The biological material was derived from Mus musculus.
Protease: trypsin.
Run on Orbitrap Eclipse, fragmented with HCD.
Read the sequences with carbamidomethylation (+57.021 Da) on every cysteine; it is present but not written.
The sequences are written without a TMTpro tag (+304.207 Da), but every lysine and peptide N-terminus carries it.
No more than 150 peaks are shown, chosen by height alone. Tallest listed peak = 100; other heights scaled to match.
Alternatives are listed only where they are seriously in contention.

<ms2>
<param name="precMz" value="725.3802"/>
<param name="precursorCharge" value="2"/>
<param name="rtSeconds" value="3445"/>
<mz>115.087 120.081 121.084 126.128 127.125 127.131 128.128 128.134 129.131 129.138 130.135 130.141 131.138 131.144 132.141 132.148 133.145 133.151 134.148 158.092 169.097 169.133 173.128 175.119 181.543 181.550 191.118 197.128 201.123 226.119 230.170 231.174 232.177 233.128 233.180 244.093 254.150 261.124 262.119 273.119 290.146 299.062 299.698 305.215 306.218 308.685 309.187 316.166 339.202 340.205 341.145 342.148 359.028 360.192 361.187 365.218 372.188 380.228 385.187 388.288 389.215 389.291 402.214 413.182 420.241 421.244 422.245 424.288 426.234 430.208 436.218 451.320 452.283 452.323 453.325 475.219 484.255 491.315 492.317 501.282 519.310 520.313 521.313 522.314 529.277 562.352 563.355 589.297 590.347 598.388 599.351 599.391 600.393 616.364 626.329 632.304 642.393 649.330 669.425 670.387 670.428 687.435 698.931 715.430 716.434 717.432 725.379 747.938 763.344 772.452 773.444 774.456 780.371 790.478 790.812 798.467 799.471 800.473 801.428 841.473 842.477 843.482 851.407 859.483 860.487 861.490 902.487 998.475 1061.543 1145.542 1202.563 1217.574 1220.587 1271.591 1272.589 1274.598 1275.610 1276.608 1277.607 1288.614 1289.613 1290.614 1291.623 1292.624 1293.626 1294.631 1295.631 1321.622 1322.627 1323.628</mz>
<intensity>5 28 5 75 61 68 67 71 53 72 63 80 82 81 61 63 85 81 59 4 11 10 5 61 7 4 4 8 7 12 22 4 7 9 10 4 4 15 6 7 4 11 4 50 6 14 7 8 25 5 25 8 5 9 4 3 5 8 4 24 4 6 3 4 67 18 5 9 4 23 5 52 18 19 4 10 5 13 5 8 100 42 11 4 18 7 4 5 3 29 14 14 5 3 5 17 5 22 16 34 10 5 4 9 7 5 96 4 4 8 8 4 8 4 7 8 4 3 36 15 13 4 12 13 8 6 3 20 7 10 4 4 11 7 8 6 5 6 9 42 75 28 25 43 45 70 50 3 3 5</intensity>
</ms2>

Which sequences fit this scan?
FFAMPYVDR
How sure: 0.99

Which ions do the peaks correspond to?
120.08: immonium F
121.08: immonium F 13C
126.13: reporter ion
127.13: reporter ion
127.13: reporter ion
128.13: reporter ion
128.13: reporter ion
129.13: reporter ion
129.14: reporter ion
130.14: reporter ion
130.14: reporter ion
131.14: reporter ion
131.14: reporter ion
132.14: reporter ion
132.15: reporter ion
133.15: reporter ion
133.15: reporter ion
134.15: reporter ion
158.09: y1-NH3+
175.12: y1+
273.12: y2-NH3+
290.15: y2+
305.22: whole tag
306.22: whole tag 13C
316.17: y5-H2O++
360.19: int. PYV
372.19: y3-NH3+
389.22: y3+
424.29: a1+
452.28: b1+
475.22: int. PYVD
599.35: b2+
632.30: y5-NH3+
642.39: a3+
649.33: y5+
670.39: b3+
725.38: p++
763.34: y6-NH3+
780.37: y6+
801.43: b4+
851.41: y7+
998.48: y8+
1061.54: b6+

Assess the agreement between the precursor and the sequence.
The calculated value is m/z 725.3796, and the resulting error is +0.8 ppm.

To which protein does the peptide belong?
Large ribosomal subunit protein uL29m (Mrpl47, Q8K2Y7), residues 201 to 209.

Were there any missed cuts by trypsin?
No site was missed.